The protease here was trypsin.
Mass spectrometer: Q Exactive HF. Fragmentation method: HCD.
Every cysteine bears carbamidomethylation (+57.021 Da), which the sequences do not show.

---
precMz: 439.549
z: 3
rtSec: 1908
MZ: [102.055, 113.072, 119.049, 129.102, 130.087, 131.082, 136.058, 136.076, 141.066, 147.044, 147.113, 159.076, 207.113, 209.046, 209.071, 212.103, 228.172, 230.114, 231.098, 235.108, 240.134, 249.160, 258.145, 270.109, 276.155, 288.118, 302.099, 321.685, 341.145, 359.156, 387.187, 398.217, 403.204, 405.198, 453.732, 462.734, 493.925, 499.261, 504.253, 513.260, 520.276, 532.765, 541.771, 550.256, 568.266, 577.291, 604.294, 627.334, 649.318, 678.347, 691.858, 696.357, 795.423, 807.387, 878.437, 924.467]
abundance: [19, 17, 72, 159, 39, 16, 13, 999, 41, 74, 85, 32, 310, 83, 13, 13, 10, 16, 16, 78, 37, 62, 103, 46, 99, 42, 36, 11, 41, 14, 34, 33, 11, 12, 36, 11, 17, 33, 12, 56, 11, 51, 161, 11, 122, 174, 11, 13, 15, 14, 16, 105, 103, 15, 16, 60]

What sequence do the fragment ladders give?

Precursor (3+) at m/z 439.549: neutral mass 1315.625 Da.

Starting from water plus a proton (19.018), the y series reads from the C-terminus:
y1 147.113: +128.095 = K
y2 276.155: +129.042 = E
y3 405.198: +129.043 = E
y4 568.266: +163.068 = Y
y5 696.357: +128.091 = K
y6 795.423: +99.066 = V
y7 924.467: +129.044 = E
What remains between the final y ion and the whole peptide (MH+)? 392.17 = a gap, left open

Partial sequence: <gap 392.17>EVKYEEK.

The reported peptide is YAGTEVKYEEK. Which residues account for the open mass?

392.17: YAGT, 392.170 by calculation
Whole peptide: calculated 1315.630 Da, measured 1315.625.

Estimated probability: 99%
Identified fragments: 136.076 = Imm-Y, 207.113 = a2, 577.291 = y10^2+, 541.771 = y9^2+, 129.102 = y1-18, 568.266 = y4, 696.357 = y5, 258.145 = y2-18, 795.423 = y6, 276.155 = y2, 147.113 = y1, 235.108 = b2, 924.467 = y7, 513.260 = y8^2+, 532.765 = y9-18^2+, 270.109 = int GTE-18, 288.118 = int GTE, 141.066 = int GT-18, 130.087 = y1-17, 453.732 = y7-18^2+, 387.187 = y3-18, 398.217 = y6^2+, 159.076 = int GT, 102.055 = Imm-E, 131.082 = int GT-28, 230.114 = int AGT, 231.098 = int TE, 359.156 = int AGTE, 678.347 = y5-18, 212.103 = int AGT-18, 504.253 = y8-18^2+, 405.198 = y3, 462.734 = y7^2+, 550.256 = y4-18, 520.276 = int EVKY, 228.172 = int VK